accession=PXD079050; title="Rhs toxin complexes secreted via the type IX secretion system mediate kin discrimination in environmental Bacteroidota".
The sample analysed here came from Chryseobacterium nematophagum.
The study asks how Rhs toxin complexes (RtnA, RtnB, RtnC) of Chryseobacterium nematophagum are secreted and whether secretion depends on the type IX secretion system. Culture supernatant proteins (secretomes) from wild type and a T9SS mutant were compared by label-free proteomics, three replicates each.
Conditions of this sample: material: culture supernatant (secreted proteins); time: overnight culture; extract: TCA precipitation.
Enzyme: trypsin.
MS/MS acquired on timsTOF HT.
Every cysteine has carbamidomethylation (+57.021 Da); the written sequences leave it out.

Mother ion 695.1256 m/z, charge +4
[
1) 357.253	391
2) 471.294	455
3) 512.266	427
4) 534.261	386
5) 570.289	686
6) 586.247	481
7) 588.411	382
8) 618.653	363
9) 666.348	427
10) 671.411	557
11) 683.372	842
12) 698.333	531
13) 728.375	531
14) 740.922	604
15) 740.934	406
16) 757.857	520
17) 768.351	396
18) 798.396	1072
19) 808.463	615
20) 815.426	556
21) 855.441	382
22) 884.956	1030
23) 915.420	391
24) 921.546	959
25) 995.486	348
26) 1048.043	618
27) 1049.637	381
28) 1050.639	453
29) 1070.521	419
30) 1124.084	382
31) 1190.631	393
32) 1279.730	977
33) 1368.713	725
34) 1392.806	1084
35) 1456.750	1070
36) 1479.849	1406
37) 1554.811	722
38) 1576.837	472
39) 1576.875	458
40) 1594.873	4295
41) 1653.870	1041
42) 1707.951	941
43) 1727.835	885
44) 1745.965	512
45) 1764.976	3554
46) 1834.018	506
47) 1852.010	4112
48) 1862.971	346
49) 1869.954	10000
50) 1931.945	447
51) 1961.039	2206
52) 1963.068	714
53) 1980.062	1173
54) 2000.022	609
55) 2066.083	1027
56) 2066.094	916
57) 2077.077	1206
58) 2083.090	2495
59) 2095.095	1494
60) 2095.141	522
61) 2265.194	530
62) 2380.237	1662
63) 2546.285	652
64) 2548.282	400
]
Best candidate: VLANDGLDQSGIDSLTEKGFEVITKK [99%]
Calculated monoisotopic mass: 2776.4495 Da
Precursor error: +8.6 ppm
Share of listed intensity explained: 49%
Cleavages seen: 15 of 25
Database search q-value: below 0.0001
What each peak is:
[
1) 357.253	391 [?]
2) 471.294	455 [?]
3) 512.266	427 [?]
4) 534.261	386 [?]
5) 570.289	686 [b6]
6) 586.247	481 [?]
7) 588.411	382 [y5]
8) 618.653	363 [?]
9) 666.348	427 [b7-NH3]
10) 671.411	557 [?]
11) 683.372	842 [b7]
12) 698.333	531 [?]
13) 728.375	531 [?]
14) 740.922	604 [?]
15) 740.934	406 [?]
16) 757.857	520 [?]
17) 768.351	396 [?]
18) 798.396	1072 [b8]
19) 808.463	615 [?]
20) 815.426	556 [?]
21) 855.441	382 [?]
22) 884.956	1030 [?]
23) 915.420	391 [?]
24) 921.546	959 [y8]
25) 995.486	348 [b10-H2O]
26) 1048.043	618 [y19²⁺]
27) 1049.637	381 [y9]
28) 1050.639	453 [y9 M+1]
29) 1070.521	419 [b11]
30) 1124.084	382 [y21-H2O²⁺]
31) 1190.631	393 [y22²⁺]
32) 1279.730	977 [y11]
33) 1368.713	725 [?]
34) 1392.806	1084 [y12]
35) 1456.750	1070 [?]
36) 1479.849	1406 [y13]
37) 1554.811	722 [?]
38) 1576.837	472 [?]
39) 1576.875	458 [y14-H2O]
40) 1594.873	4295 [y14]
41) 1653.870	1041 [?]
42) 1707.951	941 [y15]
43) 1727.835	885 [?]
44) 1745.965	512 [?]
45) 1764.976	3554 [y16]
46) 1834.018	506 [y17-H2O]
47) 1852.010	4112 [y17]
48) 1862.971	346 [?]
49) 1869.954	10000 [?]
50) 1931.945	447 [?]
51) 1961.039	2206 [?]
52) 1963.068	714 [y18-NH3]
53) 1980.062	1173 [y18]
54) 2000.022	609 [?]
55) 2066.083	1027 [?]
56) 2066.094	916 [?]
57) 2077.077	1206 [y19-H2O]
58) 2083.090	2495 [?]
59) 2095.095	1494 [y19]
60) 2095.141	522 [?]
61) 2265.194	530 [y21]
62) 2380.237	1662 [y22]
63) 2546.285	652 [?]
64) 2548.282	400 [y24-NH3]
]
Probable second peptide in the scan: TITDVVSHEFFHTVNPLK/3 at m/z 695.37, with y3 357.253, y4 471.294, y6 671.411, y11 1368.713, y13 1554.811, y14 1653.870, b15 1727.835, y16 1869.954